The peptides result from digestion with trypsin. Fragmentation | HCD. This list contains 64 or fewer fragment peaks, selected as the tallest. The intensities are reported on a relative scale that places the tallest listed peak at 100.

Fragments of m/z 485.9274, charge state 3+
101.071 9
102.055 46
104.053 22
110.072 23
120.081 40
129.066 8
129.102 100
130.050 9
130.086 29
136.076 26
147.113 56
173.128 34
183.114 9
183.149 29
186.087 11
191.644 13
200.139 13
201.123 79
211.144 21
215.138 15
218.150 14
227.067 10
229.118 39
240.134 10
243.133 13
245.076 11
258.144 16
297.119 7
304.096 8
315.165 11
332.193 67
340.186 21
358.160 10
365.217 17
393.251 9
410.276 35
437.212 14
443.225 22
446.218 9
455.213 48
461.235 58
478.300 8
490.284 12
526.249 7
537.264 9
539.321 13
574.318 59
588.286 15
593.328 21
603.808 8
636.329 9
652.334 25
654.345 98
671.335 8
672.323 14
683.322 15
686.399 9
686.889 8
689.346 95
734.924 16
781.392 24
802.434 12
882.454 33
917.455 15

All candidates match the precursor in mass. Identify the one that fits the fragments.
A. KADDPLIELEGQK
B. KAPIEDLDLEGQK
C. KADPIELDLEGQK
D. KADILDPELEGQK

B, i.e. KAPIEDLDLEGQK. Count of matched b and y ions: 7 for A, 12 for B, 10 for C and 7 for D.

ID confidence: 99%
Peaks accounted for:
mz,ion
101.071,imm(Q)
102.055,imm(E)
129.102,y1-H2O
130.086,y1-NH3
147.113,y1
183.114,b2-NH3
183.149,int PI-CO
186.087,int GQ
200.139,b2
201.123,int DL-CO
211.144,int PI
215.138,int IE-CO
227.067,int ED-H2O
229.118,int DL
243.133,int IE
245.076,int ED
258.144,y2-NH3
315.165,y3-NH3
332.193,y3
340.186,int PIE
358.160,int IED
393.251,b4-NH3
410.276,b4
443.225,y4-H2O
455.213,int PIED
461.235,y4
539.321,b5
574.318,y5
636.329,b6-H2O
654.345,b6
671.335,y6-H2O
672.323,y6-NH3
683.322,int PIEDLD
689.346,y6
802.434,y7
882.454,b8
917.455,y8